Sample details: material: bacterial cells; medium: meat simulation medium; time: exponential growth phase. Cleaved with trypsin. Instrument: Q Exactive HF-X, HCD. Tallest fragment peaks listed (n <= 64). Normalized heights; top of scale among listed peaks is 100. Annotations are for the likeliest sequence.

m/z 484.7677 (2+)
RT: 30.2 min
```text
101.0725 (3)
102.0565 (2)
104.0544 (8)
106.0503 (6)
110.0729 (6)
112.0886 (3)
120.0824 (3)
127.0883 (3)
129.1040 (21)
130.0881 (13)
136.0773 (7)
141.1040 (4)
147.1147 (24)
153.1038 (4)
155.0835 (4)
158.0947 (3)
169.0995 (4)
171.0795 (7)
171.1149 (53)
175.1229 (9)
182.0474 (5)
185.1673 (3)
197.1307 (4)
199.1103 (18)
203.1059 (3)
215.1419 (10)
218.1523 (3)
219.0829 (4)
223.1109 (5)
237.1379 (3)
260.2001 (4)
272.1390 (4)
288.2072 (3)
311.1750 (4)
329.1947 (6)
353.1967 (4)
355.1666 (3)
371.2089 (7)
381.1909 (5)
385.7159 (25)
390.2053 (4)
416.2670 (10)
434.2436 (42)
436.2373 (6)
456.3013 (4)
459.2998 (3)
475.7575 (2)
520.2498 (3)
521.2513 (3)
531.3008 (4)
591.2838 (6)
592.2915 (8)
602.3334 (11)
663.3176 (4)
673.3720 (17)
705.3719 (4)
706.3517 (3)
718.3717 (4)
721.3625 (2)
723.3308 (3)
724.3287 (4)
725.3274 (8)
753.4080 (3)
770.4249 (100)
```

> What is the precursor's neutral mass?
967.521 Da, where the mass equals 2 times (m/z − 1.00728).

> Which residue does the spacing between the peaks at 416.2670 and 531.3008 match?
Measured gap 115.0338 versus residue mass 115.0269: a match to aspartate (D).

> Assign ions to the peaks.
101.0725 immonium Q; 112.0886 immonium R-NH3; 141.1040 int(PA-CO); 158.0947 y1-NH3; 169.0995 int(PA); 171.1149 a2; 175.1229 y1; 199.1103 b2; 288.2072 y2; 355.1666 int(PAAD); 385.7159 y7^2; 416.2670 y3; 434.2436 y8^2; 475.7575 precursor-H2O^2; 531.3008 y4; 602.3334 y5; 663.3176 b7-H2O; 673.3720 y6; 770.4249 y7

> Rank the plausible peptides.
#1 TPPAADQLR - 0.99

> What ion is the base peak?
At m/z 770.4249 the ion is y7, which denotes the last 7 residues (PAADQLR), charge 1+.

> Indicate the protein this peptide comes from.
Large ribosomal subunit protein uL11 (rplK, A0AB35G1E5, Leuconostoc gelidum), residues 72 to 80; it is shared, with other genes numbering 1.